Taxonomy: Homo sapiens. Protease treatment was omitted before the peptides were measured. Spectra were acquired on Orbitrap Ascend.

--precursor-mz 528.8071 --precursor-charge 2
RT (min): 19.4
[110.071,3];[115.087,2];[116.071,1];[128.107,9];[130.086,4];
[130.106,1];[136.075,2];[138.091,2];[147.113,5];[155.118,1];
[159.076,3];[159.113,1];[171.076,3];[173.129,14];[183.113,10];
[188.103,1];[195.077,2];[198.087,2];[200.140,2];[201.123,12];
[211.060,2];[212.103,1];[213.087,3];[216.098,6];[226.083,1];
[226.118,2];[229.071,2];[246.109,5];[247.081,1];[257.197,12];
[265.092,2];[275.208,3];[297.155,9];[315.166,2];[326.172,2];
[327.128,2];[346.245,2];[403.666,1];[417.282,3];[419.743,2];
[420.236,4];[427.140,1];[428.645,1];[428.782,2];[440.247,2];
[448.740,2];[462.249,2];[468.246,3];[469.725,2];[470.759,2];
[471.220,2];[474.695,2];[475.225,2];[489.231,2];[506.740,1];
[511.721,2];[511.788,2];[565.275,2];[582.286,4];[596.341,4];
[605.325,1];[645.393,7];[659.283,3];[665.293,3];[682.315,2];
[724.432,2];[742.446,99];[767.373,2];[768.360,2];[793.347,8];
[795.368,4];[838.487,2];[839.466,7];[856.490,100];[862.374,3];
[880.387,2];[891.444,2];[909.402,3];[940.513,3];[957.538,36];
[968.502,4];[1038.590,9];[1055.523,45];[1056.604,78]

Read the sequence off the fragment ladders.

Neutral precursor mass: 1055.600 Da, from m/z 528.8071 at charge 2+.

y ladder (C-terminus first), start = water + proton (19.018):
y1 147.113: +128.095 = K
y2 275.208: +128.095 = K
y3 346.245: +71.037 = A
y4 417.282: +71.037 = A
y6 645.393: +228.111 = a gap (could be D + L/I, or E + V, or M + P, in either order)
y7 742.446: +97.053 = P
y8 856.490: +114.044 = N
y9 957.538: +101.048 = T
Step from the final y ion to the whole peptide (MH+): 99.07 = V

Start at 1.007 (a proton) and follow the b series from the N-terminus:
b2 201.123: +200.116 = a gap (could be L/I + S, or T + V, in either order)
b3 315.166: +114.043 = N

Reading, N- to C-terminus: VTNP<gap 228.111>AAKK (unresolved stretches are given as masses).

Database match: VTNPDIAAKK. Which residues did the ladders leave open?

Gap 228.111 -> DI (228.111)
Whole peptide: calculated 1055.598 Da, measured 1055.600.

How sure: 99%
Peak labels: 130.086: y1-NH3, 147.113: y1, 173.129: a2, 183.113: b2-H2O, 188.103: int TN-CO, 198.087: int TN-H2O, 200.140: int AK, 201.123: b2, 212.103: int NP, 213.087: int PD, 216.098: int TN, 257.197: y2-H2O, 275.208: y2, 297.155: b3-H2O, 315.166: b3, 326.172: int PDI, 327.128: int NPD, 346.245: y3, 417.282: y4, 419.743: y8-H2O^2, 420.236: y8-NH3^2, 468.246: int PDIAA, 470.759: y9-NH3^2, 596.341: int PDIAAK, 645.393: y6, 724.432: y7-H2O, 742.446: y7, 838.487: y8-H2O, 839.466: y8-NH3, 856.490: y8, 940.513: y9-NH3, 957.538: y9, 1056.604: prec